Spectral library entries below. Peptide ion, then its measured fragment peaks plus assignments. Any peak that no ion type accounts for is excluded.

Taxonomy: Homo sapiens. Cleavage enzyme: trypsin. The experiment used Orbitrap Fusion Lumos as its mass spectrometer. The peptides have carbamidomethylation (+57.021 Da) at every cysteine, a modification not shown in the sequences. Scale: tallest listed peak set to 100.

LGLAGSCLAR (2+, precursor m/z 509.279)
904.467 41 [y9+]
847.446 13 [y8+]
734.361 100 [y7+]
716.353 2 [y7-H2O+]
663.324 96 [y6+]
645.316 3 [y6-H2O+]
606.302 13 [y5+]
519.271 8 [y4+]
500.279 4 [precursor-H2O++]
424.225 5 [y8++]
367.684 4 [y7++]
359.240 2 [y3+]
358.679 3 [y7-H2O++]
355.234 5 [b4+]
327.238 7 [a4+]
299.171 2 [internal-GLAG]
284.197 27 [b3+]
246.156 3 [y2+]
242.150 10 [internal-GLA]
185.128 9 [internal-LA]
175.119 17 [y1+]
171.113 20 [b2+]
158.092 3 [y1-NH3+]
157.133 8 [internal-LA-CO]
143.118 9 [a2+]
129.066 5 [internal-AG]
Conf.: confident